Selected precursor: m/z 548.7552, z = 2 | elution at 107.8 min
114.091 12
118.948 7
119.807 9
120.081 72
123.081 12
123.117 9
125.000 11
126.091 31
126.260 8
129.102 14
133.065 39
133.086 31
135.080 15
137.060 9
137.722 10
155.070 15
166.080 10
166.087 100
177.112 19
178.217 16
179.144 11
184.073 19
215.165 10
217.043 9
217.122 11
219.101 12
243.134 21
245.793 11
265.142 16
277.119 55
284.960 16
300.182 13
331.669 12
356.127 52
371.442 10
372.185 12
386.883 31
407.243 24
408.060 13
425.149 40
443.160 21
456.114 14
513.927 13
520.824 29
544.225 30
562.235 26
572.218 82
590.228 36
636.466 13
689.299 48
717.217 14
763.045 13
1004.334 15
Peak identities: 120.081 (imm F); 166.087 (y1); 243.134 (LE internal); 277.119 (y2-H2O); 356.127 (b3); 425.149 (b4-H2O); 443.160 (b4); 562.235 (a5); 572.218 (b5-H2O); 590.228 (b5); 689.299 (b6)
Assignment: [-17.0265]-QPM[+15.9949]SFVLEF - firm
PTMs: cyclisation to pyroglutamate on the N-terminus and oxidation on M3 | Error: +1.1 ppm | Explained intensity: 46% | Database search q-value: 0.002 | Measured neutral mass: 1095.496 Da

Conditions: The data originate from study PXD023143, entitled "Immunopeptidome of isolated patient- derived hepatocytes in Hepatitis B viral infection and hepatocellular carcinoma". Sample: Homo sapiens. Conditions of this sample: extract: HLA-I bound peptides (immunoprecipitation). Was there a digestion step? No, the peptides were measured without protease treatment. Which instrument and fragmentation? Orbitrap Fusion Lumos and HCD.